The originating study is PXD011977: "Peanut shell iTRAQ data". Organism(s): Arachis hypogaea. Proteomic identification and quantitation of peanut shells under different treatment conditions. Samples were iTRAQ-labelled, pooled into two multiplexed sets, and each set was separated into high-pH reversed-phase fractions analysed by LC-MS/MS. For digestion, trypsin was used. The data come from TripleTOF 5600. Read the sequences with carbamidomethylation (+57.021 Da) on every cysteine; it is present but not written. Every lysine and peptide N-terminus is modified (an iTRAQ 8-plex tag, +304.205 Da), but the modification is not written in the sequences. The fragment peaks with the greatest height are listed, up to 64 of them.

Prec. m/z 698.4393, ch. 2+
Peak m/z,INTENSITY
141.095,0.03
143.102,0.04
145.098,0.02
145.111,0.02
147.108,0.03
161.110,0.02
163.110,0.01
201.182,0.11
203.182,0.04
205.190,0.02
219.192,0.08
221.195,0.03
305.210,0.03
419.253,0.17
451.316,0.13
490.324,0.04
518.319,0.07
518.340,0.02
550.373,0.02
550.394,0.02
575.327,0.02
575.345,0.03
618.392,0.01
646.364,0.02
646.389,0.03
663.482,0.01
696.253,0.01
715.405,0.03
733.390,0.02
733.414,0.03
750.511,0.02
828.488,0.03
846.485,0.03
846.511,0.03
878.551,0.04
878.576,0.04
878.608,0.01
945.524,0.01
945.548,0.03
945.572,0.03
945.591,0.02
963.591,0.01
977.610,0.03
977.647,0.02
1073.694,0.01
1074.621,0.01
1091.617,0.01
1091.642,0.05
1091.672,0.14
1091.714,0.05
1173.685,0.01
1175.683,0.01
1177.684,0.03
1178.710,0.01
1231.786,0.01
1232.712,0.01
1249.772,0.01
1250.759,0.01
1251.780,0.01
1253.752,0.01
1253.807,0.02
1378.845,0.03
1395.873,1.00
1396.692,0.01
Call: NVGASLVK - 99%
Chemical formula: C48[13C]14H110N16[15N]2O17
Explained intensity: 25%
Bond coverage: 7 of 7
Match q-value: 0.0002
Observed mass: 1394.864 Da
Stretches of unproven order: none
Peaks accounted for: 451.32: y1 | 550.39: y2 | 663.48: y3 | 750.51: y4 | 878.55: y6 | 977.65: y7 | 419.25: b1 | 518.32: b2 | 575.35: b3 | 646.39: b4 | 733.41: b5 | 846.51: b6 | 945.57: b7 | 715.41: b5-H2O | 828.49: b6-H2O | 490.32: a2 | 618.39: a4